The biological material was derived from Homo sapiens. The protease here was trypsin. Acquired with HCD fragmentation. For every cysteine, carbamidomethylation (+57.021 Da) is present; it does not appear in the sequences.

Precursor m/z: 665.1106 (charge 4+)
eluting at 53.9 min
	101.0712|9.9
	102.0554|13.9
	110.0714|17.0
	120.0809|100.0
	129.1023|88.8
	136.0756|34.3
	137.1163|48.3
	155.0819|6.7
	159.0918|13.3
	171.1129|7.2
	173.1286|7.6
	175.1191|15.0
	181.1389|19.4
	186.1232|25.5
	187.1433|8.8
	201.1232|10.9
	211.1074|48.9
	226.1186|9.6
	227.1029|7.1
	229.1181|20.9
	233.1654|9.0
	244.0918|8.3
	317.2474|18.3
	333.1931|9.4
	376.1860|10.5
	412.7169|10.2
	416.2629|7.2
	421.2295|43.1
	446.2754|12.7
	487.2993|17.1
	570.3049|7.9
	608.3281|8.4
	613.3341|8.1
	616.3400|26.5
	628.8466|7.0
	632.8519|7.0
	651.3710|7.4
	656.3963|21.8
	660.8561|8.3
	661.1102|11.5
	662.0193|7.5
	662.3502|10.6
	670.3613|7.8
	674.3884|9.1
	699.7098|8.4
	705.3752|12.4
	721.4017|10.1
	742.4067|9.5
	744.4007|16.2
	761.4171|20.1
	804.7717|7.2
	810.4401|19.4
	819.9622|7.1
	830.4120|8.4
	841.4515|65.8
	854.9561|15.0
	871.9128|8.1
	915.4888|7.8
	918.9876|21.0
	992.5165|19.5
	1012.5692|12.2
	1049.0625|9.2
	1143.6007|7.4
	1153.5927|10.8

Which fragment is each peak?
y1 = 175.12 | y3 = 416.26 | y4 = 487.30 | y5 = 616.34 | y6 = 744.40 | y7 = 841.45 | y7 2+ = 421.23 | y11 = 1153.59 | y14 2+ = 705.38 | y18 2+ = 854.96 | y18 3+ = 570.30 | y20 2+ = 918.99 | y21 2+ = 992.52 | y21 3+ = 662.02 | y22 2+ = 1049.06 | y22 3+ = 699.71 | y23 3+ = 742.41 | y24 3+ = 761.42 | y25 3+ = 810.44 | y26 4+ = 632.85 | b2 = 229.12 | b3 = 376.19 | b6 = 674.39 | y7-NH3 2+ = 412.72 | b2-H2O = 211.11 | a1 = 102.06 | a2 = 201.12 | parent-NH3 4+ = 660.86 | int(GP) = 155.08 | int(GK) = 186.12 | int(PQ) = 226.12 | int(FGK) = 333.19 | int(FGKL) = 446.28 | Imm-Q = 101.07 | Imm-F = 120.08 | parent-NH3 4+ isotope = 661.11 | y21 3+ isotope = 662.35

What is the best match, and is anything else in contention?
1. [+42.0106]-SVFGKLFGAGGGKAGKGGPTPQEAIQR (confident)